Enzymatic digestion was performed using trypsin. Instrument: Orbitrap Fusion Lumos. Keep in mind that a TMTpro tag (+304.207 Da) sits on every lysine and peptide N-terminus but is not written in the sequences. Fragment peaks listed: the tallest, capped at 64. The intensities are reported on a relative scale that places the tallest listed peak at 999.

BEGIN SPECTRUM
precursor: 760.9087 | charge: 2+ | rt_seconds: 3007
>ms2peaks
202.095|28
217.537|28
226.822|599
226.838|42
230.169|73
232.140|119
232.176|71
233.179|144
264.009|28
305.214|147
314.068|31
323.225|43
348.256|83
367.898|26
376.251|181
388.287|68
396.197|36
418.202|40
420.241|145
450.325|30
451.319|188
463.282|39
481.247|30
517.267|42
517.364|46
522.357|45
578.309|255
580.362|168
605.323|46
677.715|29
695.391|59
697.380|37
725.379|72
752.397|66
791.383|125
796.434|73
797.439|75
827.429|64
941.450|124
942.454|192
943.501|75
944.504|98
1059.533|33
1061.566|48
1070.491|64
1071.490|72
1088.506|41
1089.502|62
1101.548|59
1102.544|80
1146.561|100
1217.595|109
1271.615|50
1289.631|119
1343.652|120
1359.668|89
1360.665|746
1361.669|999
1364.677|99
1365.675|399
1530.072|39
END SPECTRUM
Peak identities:
451.32: y1 +K
580.36: y2 +E
695.39: y3 +D
796.43: y4 +T
943.50: y5 +F
376.25: b1 +A
463.28: b2 +S
578.31: b3 +D
725.38: b4 +F
941.45: b6 +TD
1070.49: b7 +E
348.26: a1
697.38: a4
752.40: parent-NH3++
305.21: cleaved tag
1071.49: b7 iso1
Rank 1: ASDFTDEK
Probability correct: 99%
Could also be: n/a
Molecular formula: C54[13C]14H107N11[15N]4O23; Precursor mass error: +0.9 ppm; Precursor neutral mass: 1519.803 Da; Order not shown by the fragments: none